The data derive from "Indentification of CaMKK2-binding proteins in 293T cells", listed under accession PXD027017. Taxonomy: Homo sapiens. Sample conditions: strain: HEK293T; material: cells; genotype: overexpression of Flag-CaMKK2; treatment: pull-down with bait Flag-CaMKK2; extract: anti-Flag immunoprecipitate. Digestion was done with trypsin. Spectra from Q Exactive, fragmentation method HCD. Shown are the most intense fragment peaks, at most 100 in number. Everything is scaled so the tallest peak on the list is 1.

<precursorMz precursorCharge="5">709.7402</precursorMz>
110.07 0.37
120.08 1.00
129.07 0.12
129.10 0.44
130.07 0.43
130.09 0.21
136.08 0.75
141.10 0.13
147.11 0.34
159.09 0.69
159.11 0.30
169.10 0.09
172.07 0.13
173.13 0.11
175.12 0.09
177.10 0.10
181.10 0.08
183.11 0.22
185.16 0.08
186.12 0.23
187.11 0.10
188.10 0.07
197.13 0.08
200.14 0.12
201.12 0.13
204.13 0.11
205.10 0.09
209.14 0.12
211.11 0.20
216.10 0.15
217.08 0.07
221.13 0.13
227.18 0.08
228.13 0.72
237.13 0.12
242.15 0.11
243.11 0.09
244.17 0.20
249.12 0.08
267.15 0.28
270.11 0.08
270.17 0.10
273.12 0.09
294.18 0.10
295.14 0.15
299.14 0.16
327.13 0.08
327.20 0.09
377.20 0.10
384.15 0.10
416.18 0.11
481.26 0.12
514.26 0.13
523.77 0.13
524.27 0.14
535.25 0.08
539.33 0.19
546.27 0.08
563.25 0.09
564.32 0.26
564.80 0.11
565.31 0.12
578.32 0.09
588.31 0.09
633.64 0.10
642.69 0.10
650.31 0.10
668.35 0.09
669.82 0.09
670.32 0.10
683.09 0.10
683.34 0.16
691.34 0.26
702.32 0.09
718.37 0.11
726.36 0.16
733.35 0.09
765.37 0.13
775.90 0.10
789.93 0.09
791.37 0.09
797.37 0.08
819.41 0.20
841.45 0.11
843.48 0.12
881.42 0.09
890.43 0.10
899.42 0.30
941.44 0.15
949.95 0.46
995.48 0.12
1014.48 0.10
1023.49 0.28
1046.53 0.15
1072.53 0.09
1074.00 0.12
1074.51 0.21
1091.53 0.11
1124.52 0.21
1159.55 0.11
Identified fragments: [(147.11, "y1 +K"), (377.20, "y3 +TE"), (514.26, "y4 +H"), (765.37, "y6 +NH"), (1072.53, "y9 +GLH"), (669.82, "y11(2+) +HE"), (726.36, "y12(2+) +L"), (775.90, "y13(2+) +V"), (819.41, "y14(2+) +S"), (899.42, "y15(2+) +C[Carbamidomethyl]"), (949.95, "y16(2+) +T"), (633.64, "y16(3+)"), (1023.49, "y17(2+) +F"), (1074.00, "y18(2+) +T"), (1159.55, "y20(2+) +GN"), (228.13, "b2 +LN"), (327.20, "b3 +V"), (841.45, "b7"), (129.10, "y1-H2O"), (130.09, "y1-NH3"), (249.12, "y4-NH3(2+)"), (890.43, "y15-H2O(2+)"), (941.44, "y16-NH3(2+)"), (1014.48, "y17-H2O(2+)"), (211.11, "b2-NH3"), (200.14, "a2"), (129.07, "AG internal"), (159.11, "SV-CO internal"), (169.10, "SV-H2O internal"), (172.07, "GN internal"), (187.11, "SV internal"), (188.10, "NT-CO internal"), (216.10, "NT internal"), (243.11, "AGN internal"), (273.12, "GNT internal"), (110.07, "H immonium"), (120.08, "F immonium"), (159.09, "W immonium"), (670.32, "y11(2+) isotope")]
Peptide call: LNVQK[Carbamidomethyl]SNWEAGNTFTC[Carbamidomethyl]SVLHEGLHNHHTEK
Reliability: 0.60
Runners-up: LNVQKSNWE[Carbamidomethyl]AGNTFTC[Carbamidomethyl]SVLHEGLHNHHTEK 0.10
Positional isomers that this scan does not fully resolve.
Neutral mass: 3543.665 Da